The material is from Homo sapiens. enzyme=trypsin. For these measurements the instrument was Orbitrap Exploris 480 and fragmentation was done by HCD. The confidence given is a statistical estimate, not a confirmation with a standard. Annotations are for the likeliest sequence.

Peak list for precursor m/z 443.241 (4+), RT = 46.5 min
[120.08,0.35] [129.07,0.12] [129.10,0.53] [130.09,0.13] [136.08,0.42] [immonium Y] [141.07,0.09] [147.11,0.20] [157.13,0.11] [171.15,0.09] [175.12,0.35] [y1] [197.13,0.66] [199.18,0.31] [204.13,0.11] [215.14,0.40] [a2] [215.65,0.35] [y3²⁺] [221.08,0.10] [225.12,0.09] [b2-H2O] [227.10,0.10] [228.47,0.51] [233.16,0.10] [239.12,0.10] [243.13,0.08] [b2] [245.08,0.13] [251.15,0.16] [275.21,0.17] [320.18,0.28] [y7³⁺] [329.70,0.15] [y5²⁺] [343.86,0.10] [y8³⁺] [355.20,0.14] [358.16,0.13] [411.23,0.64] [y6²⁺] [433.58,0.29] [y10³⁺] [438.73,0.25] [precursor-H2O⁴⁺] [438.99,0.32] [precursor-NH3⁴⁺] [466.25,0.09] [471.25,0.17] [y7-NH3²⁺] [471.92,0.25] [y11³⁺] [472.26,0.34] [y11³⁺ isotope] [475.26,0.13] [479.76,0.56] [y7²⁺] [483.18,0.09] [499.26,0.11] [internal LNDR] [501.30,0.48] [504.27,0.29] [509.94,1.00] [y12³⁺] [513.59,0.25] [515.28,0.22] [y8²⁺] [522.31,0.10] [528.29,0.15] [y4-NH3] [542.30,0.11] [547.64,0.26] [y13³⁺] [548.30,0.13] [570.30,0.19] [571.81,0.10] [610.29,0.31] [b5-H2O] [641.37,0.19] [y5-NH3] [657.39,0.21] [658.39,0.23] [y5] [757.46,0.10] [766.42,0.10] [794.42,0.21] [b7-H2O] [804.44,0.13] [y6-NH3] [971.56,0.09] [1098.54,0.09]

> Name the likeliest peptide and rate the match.
1) ELNDRLAHYIDRVR - 0.99

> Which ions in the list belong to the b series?
b2.

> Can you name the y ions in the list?
y1, y3, y5, y6, y7, y8, y10, y11, y12 and y13.

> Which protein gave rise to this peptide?
Lamin-B2 (LMNB2, Q03252), residues 52 to 65.

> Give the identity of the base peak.
At m/z 509.94 the ion is y12³⁺, which denotes the last 12 residues (NDRLAHYIDRVR), charge 3+.